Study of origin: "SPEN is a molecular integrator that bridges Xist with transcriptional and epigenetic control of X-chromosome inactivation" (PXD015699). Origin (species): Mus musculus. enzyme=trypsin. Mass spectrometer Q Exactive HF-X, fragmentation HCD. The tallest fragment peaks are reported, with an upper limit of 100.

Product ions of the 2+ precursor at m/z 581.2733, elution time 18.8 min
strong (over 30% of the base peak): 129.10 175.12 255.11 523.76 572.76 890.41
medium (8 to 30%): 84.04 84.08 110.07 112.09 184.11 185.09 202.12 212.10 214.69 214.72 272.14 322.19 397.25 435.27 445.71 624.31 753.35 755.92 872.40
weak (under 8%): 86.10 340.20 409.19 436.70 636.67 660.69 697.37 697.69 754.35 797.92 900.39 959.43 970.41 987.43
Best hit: DRHEASGFSR (secure, 99%)
Modifications: none; Molecular formula: C47H72N18O17; Calculated mass: 1160.5323 Da; Precursor error: -0.2 ppm; Explained intensity: 66%; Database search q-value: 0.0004; From protein: Splicing factor 45 (Rbm17, Q8JZX4); Organism: Mus musculus; Observed mass: 1160.532 Da; Order taken from the database: A5-F8
Annotation:
175.12: y1
624.31: y6
753.35: y7
890.41: y8
445.71: y8++
523.76: y9++
272.14: b2
409.19: b3
900.39: b8
987.43: b9
872.40: y8-H2O
436.70: y8-H2O++
255.11: b2-NH3
970.41: b9-NH3
959.43: a9
572.76: precursor-NH3++
84.04: immonium E-H2O
110.07: immonium H
112.09: immonium R-NH3